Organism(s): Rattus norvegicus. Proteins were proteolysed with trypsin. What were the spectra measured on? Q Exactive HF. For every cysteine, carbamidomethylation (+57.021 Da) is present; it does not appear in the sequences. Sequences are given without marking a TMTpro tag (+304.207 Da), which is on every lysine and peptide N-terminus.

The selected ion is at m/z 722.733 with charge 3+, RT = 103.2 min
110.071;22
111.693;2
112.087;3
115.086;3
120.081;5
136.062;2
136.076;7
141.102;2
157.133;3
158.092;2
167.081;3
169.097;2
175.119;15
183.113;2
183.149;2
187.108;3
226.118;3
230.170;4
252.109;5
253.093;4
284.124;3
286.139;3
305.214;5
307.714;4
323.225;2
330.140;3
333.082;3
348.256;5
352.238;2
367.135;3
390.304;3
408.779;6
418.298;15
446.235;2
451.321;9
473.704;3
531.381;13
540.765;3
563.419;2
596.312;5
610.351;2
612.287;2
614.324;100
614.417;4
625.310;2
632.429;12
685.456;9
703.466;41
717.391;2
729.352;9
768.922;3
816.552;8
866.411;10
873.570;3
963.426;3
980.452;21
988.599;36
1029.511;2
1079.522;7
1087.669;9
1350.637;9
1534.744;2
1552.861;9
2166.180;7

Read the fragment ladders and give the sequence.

The 3+ precursor ion, m/z 722.733, has neutral mass 2165.177 Da.

Stepping through the y ions from the C-terminus, beginning from water plus a proton (19.018):
y1 175.119: +156.101 = R
y ion 446.235: +271.116 = a gap (could be D + R, in either order)
y ion 614.324: +168.089 = a gap (could be A + P, in either order)
y ion 729.352: +115.028 = D
y ion 866.411: +137.059 = H
y ion 980.452: +114.041 = N
y ion 1079.522: +99.070 = V
y ion 1350.637: +271.115 = a gap (could be D + R, in either order)
Last y ion to MH+: 815.55 = an open gap

b ions, from the N-terminus, starting at a proton (1.007):
b1 418.298: +417.291 = L/I with the terminal +304.21
b2 531.381: +113.083 = L/I
b3 632.429: +101.048 = T
b4 703.466: +71.037 = A
b5 816.552: +113.086 = L/I
b6 873.570: +57.018 = G
b7 988.599: +115.029 = D
b8 1087.669: +99.070 = V
b ion 1552.861: +465.192 = an open gap

These singly charged ions give only part of the sequence: LLTALGDVVNHD{168.089}{271.116}R. L stands for leucine or isoleucine, which have the same mass.

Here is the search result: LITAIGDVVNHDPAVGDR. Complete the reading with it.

- PA: calculated 168.090, observed 168.089
- VGD: calculated 271.117, observed 271.116
The whole peptide comes to 2165.177 Da, against 2165.177 measured.

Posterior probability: 99%
Fragment annotation: {"614.324": "y6", "703.466": "b4", "988.599": "b7", "110.071": "Imm-H", "980.452": "y9", "418.298": "b1", "175.119": "y1", "531.381": "b2", "632.429": "b3", "866.411": "y8", "729.352": "y7", "1350.637": "y13", "1087.669": "b8", "685.456": "b4-H2O", "1552.861": "b12", "816.552": "b5", "1079.522": "y10", "2166.180": "precursor", "596.312": "y6-H2O", "252.109": "internal NH", "305.214": "tag ion", "614.417": "b3-H2O", "253.093": "internal HD", "286.139": "internal IGD", "330.140": "y3-NH3", "367.135": "internal NHD", "873.570": "b6", "390.304": "a1", "284.124": "internal DPA", "112.087": "Imm-R-NH3", "963.426": "y9-NH3", "141.102": "internal PA-CO", "446.235": "y4", "169.097": "internal PA", "158.092": "y1-NH3"}